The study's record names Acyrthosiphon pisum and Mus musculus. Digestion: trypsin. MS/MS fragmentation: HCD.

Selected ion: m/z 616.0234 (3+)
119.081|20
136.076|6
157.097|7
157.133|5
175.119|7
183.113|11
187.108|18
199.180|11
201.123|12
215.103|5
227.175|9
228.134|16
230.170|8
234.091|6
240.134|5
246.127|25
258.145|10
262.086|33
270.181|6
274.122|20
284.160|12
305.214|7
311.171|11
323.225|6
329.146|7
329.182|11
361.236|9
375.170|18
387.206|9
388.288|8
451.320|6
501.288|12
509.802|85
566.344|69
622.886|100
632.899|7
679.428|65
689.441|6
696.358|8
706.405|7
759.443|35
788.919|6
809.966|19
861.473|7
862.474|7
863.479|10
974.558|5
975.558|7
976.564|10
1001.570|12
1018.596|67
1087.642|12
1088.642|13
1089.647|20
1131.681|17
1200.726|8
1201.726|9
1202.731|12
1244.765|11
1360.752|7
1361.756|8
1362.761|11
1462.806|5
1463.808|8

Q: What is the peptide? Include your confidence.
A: AGVTC[+57.0215]IILPAENRK[+304.2071]
Confidence in the match: high, 99%

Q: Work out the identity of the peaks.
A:
157.097: internal GV
183.113: internal VT-H2O
199.180: internal II-CO
201.123: internal VT
227.175: internal II
228.134: b3+
234.091: internal TC[+57.0215]-CO
240.134: internal GVT-H2O
246.127: internal C[+57.0215]I-CO
258.145: internal GVT
262.086: internal TC[+57.0215]
274.122: internal C[+57.0215]I
305.214: tag ion
311.171: b4-H2O+
329.182: b4+
361.236: y3++
375.170: internal TC[+57.0215]I
387.206: internal C[+57.0215]II
451.320: y1+
501.288: y6-NH3++
509.802: y6++
566.344: y7++
622.886: y8++
679.428: y9++
759.443: y10++
809.966: y11++
1001.570: y6-NH3+
1018.596: y6+
1131.681: y7+
1244.765: y8+